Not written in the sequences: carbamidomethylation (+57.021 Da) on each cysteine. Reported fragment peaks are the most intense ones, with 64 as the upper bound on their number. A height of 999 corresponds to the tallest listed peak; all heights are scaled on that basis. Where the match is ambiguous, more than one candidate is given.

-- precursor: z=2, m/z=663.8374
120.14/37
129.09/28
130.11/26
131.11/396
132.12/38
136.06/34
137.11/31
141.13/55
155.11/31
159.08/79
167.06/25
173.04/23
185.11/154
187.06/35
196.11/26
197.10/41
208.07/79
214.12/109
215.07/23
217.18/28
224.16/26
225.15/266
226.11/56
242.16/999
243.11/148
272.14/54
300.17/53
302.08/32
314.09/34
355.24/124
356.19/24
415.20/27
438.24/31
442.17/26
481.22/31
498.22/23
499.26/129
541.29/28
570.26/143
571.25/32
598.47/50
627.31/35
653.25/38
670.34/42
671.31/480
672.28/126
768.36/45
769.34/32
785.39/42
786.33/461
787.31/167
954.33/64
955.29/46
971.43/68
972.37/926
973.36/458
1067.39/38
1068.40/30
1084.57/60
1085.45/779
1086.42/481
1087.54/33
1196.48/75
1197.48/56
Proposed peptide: LQLWDTAGQER(+10) 50% / LQIWDTAGQER(+10) 50%
Measured neutral mass: 1325.660 Da
Peak annotations for the leading candidate: {"242.16": "b2", "972.37": "y8", "1085.45": "y9", "1086.42": "y9 isotope", "671.31": "y6", "786.33": "y7", "973.36": "y8 isotope", "225.15": "b2-NH3", "787.31": "y7 isotope", "185.11": "y1", "570.26": "y5", "499.26": "y4", "672.28": "y6 isotope", "355.24": "b3", "214.12": "a2", "159.08": "Imm-W", "1196.48": "y10-NH3", "954.33": "y8-H2O", "1197.48": "y10-NH3 isotope", "768.36": "y7-H2O", "653.25": "y6-H2O", "314.09": "y2", "571.25": "y5 isotope", "481.22": "y4-H2O", "541.29": "b4", "442.17": "y3", "224.16": "b2-H2O", "167.06": "y1-H2O", "356.19": "b3 isotope"}

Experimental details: organism=Homo sapiens. Mass spectrometer used: Orbitrap Fusion. Expect fragment mass errors of up to 0.5 m/z.